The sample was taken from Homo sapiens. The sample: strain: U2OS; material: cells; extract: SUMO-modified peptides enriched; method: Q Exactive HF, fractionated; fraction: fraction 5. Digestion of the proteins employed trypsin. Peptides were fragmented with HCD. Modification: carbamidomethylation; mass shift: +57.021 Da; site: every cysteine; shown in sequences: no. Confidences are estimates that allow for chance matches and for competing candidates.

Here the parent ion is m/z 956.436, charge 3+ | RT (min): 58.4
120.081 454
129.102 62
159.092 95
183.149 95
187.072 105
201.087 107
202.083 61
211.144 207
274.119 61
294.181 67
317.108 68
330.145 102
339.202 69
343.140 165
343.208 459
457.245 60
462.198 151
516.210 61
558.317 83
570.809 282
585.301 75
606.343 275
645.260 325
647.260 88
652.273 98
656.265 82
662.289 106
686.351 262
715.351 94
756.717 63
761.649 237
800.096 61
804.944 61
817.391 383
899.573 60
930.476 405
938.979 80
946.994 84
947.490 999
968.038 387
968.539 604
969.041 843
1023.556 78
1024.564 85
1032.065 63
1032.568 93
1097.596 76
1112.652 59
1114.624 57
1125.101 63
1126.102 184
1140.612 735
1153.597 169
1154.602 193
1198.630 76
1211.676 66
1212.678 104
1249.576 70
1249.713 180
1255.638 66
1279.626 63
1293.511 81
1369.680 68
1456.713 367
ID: WSSYQNQTDNSVSNDPLLMTQYFK picked at isotope +1 (leaning)
Interpreted peaks: 294.181: y2 +FK; 457.245: y3 +Y; 585.301: y4 +Q; 686.351: y5 +T; 817.391: y6 +M; 930.476: y7 +L; 1140.612: y9 +PL; 570.809: y9++; 1255.638: y10 +D; 1369.680: y11 +N; 1456.713: y12 +S; 274.119: b2 +WS; 652.273: b5 +SYQ; 129.102: y1-H2O; 343.140: b3-H2O; 1293.511: b11-H2O; 317.108: internal-DNS; 120.081: F immonium; 159.092: W immonium